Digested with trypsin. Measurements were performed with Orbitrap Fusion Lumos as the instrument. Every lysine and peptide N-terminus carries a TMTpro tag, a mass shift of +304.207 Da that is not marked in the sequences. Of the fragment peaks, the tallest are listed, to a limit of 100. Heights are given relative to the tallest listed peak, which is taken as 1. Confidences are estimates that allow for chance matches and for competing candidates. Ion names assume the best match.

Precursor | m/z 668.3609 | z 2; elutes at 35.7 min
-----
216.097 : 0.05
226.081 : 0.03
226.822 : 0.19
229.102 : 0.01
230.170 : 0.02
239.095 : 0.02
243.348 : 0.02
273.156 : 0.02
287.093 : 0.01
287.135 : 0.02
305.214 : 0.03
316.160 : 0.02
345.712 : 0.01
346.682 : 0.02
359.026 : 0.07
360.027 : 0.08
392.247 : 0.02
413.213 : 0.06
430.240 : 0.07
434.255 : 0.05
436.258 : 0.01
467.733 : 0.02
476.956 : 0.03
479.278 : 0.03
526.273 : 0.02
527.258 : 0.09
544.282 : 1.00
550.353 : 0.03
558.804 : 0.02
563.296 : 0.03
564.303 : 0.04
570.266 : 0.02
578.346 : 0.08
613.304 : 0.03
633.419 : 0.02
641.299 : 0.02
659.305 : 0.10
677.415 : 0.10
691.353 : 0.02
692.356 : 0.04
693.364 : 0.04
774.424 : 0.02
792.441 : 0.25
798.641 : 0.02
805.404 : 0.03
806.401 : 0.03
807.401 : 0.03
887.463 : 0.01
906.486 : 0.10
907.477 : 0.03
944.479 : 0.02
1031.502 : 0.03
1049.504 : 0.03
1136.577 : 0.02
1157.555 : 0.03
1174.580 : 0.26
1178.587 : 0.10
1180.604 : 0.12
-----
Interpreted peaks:
m/z 430.240: y4
m/z 544.282: y5
m/z 659.305: y6
m/z 944.479: y9
m/z 392.247: b1
m/z 479.278: b2
m/z 578.346: b3
m/z 677.415: b4
m/z 792.441: b5
m/z 906.486: b6
m/z 316.160: y3-NH3
m/z 413.213: y4-NH3
m/z 526.273: y5-H2O
m/z 527.258: y5-NH3
m/z 641.299: y6-H2O
m/z 774.424: b5-H2O
m/z 550.353: a3
m/z 305.214: cleaved tag
Candidates, best first:
1. SSVVN(+0.98)NPTGR [99%]
Modifications: deamidation on N5
Molecular formula: C49[13C]7H95N15[15N]2O20
Observed mass: 1334.707 Da
Stretches of unproven order: P7-R10